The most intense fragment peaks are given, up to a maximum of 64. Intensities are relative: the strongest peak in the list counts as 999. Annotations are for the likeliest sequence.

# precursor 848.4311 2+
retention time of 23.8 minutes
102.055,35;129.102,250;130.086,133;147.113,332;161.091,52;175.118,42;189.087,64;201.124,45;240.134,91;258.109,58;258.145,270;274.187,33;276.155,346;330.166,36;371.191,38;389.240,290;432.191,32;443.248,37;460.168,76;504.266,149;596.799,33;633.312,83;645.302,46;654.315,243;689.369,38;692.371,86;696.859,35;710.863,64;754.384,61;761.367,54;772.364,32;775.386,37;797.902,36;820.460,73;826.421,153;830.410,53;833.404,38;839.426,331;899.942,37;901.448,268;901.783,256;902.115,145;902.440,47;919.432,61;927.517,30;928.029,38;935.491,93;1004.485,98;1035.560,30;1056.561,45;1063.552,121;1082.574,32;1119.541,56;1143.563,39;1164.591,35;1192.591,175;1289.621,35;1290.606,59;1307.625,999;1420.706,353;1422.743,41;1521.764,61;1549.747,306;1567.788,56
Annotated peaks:
y1: 147.113
y2: 276.155
y3: 389.240
y4: 504.266
y5: 633.312
y6: 761.367
y9: 1004.485
y13(2+): 754.384
y14(2+): 797.902
b2: 189.087
b6: 692.371
b9: 935.491
b10: 1063.552
b11: 1192.591
b11(2+): 596.799
b12: 1307.625
b12(2+): 654.315
b13: 1420.706
b13(2+): 710.863
b14: 1549.747
b14(2+): 775.386
y1-H2O: 129.102
y1-NH3: 130.086
y2-H2O: 258.145
y10-NH3: 1143.563
b3-H2O: 258.109
b4-H2O: 371.191
b12-H2O: 1289.621
b12-NH3: 1290.606
b12-H2O(2+): 645.302
a2: 161.091
a10: 1035.560
precursor-H2O(2+): 839.426
internal SL: 201.124
internal SQED: 460.168
imm E: 102.055
Candidates:
1. TSSLFRGVSQEDIEK (99%)
Error: +0.1 ppm | Intensity explained: 74% | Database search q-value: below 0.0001 | Protein: ROK family protein (Amuc_0590, B2UPF0) | Protein positions: 228-242 | Observed mass: 1694.848 Da

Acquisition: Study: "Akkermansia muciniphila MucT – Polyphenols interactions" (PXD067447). Taxon: Akkermansia muciniphila ATCC BAA-835. Sample details: strain: MucT (ATCC BAA-835); material: cells; medium: basal medium; treatment: vehicle control; time: 21 h. For digestion, trypsin was used. Instrument: Orbitrap Exploris 480, HCD.